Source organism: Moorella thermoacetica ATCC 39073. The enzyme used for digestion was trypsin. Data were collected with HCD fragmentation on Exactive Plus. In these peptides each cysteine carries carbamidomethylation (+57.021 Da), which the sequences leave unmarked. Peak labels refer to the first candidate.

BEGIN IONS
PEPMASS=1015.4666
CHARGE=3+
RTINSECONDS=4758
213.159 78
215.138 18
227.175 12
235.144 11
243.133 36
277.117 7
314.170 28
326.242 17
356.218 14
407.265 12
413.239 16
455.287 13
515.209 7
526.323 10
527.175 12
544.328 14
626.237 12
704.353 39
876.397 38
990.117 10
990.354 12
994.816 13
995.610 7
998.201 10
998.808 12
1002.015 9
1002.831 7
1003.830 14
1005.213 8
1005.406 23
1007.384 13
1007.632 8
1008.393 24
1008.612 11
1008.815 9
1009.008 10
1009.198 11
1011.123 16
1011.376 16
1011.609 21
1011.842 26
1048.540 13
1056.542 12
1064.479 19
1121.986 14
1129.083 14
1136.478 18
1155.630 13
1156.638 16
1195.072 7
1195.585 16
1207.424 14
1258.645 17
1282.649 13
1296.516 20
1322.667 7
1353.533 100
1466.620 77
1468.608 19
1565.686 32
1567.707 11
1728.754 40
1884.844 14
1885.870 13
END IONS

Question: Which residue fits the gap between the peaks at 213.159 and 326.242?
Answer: The interval measures 113.083 and matches leucine or isoleucine (L/I), residue mass 113.084.

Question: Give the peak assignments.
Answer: b2+ = 213.159 | int LE-CO = 215.138 | int LL = 227.175 | int LE = 243.133 | int FE = 277.117 | int LEA = 314.170 | b3+ = 326.242 | int LLE = 356.218 | y3+ = 407.265 | b4+ = 455.287 | b5+ = 526.323 | y4+ = 544.328 | y5+ = 704.353 | y7+ = 876.397 | y19++ = 1064.479 | y20++ = 1121.986 | y9+ = 1136.478 | y10+ = 1296.516 | y11+ = 1353.533 | y12+ = 1466.620 | y13+ = 1565.686 | y14+ = 1728.754 | y16+ = 1884.844

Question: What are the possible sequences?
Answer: VLLEAFEDGADGVYVLGCMEGDCHFLK
Confidence in the match: confident